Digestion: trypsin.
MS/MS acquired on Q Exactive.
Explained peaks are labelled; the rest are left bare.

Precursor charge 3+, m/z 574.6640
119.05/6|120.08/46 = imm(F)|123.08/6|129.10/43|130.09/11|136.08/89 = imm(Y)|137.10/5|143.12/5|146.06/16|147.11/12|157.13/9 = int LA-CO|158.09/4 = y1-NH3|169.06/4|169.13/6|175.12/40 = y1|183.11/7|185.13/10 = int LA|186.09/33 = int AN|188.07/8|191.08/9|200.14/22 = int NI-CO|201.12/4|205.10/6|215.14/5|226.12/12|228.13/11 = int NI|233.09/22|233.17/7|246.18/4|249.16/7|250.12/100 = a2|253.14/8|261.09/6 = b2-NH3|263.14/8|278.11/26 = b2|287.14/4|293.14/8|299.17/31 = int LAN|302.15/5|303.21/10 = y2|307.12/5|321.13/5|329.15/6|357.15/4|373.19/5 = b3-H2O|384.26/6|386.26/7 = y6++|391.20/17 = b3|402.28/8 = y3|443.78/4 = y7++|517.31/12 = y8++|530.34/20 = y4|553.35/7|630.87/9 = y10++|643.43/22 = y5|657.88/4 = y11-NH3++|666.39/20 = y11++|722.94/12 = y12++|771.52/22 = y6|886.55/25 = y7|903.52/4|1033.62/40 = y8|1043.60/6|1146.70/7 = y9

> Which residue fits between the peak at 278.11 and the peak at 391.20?
Gap: 113.09 | Match: leucine or isoleucine (L/I) | Residue mass: 113.08

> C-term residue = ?
Arginine (R)

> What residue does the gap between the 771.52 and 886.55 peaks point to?
The gap is 115.03, which matches aspartate (D), residue mass 115.03.

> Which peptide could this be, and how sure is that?
NYLANIFDKLQVKR [99%]